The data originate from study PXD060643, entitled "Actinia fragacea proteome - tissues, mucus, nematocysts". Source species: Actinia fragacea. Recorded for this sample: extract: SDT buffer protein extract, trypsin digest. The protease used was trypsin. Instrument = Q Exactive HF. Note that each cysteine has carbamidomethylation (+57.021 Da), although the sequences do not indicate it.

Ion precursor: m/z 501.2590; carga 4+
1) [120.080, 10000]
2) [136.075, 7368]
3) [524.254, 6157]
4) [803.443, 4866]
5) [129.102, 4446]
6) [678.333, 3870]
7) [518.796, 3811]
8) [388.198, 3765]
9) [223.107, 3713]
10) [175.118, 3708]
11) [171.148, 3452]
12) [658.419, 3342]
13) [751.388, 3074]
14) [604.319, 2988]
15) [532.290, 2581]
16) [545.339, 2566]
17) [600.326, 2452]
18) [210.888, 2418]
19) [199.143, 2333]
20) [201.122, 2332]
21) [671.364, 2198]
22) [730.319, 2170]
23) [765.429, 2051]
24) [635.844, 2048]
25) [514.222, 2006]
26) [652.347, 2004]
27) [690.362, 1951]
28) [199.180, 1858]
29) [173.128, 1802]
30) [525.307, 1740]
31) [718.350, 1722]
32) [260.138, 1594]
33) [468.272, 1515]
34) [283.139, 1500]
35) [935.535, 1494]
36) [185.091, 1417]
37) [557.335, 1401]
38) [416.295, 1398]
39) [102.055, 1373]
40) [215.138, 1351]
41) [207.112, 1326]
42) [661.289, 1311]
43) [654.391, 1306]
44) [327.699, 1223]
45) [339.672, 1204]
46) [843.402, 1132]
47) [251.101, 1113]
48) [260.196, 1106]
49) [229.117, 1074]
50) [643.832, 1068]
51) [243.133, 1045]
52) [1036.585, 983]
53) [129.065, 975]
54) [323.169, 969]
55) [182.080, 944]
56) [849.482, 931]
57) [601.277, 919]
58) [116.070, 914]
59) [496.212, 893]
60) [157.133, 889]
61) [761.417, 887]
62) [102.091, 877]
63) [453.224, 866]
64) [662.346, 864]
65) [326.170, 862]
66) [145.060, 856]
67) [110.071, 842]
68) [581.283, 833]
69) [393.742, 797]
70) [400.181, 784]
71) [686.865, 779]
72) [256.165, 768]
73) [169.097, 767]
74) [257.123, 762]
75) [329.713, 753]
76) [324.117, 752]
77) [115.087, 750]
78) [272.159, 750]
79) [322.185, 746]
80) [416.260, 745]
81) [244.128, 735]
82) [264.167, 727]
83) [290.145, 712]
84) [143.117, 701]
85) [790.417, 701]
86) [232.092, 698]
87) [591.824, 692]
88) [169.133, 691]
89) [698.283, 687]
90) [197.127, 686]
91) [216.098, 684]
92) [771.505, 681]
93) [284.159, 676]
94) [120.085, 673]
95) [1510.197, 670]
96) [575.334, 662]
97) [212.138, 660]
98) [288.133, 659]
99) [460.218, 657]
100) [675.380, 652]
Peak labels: 110.071: imm(H), 120.080: imm(F), 136.075: imm(Y), 145.060: b2, 175.118: y1, 232.092: b3, 272.159: internal TGL, 283.139: internal PAN, 290.145: y2, 400.181: b5, 468.272: y8²⁺, 496.212: b6-H2O, 514.222: b6, 518.796: y9²⁺, 524.254: y4, 600.326: y10²⁺, 635.844: y11²⁺, 652.347: y5, 661.289: b7, 671.364: y12²⁺, 765.429: y6, 935.535: y8, 1036.585: y9
Candidate peptides:
1. SGSPANFAAYTGLLKPHDR (prob. 99%)
Theoretical neutral mass: 2001.0068 Da
Explained intensity: 34%
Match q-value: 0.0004
Source protein: Serine hydroxymethyltransferase (LOC116295461, A0A6P8HUZ8)
Protein positions: 132-150
Neutral mass: 2001.007 Da
Peptide ends: one end was not made by the enzyme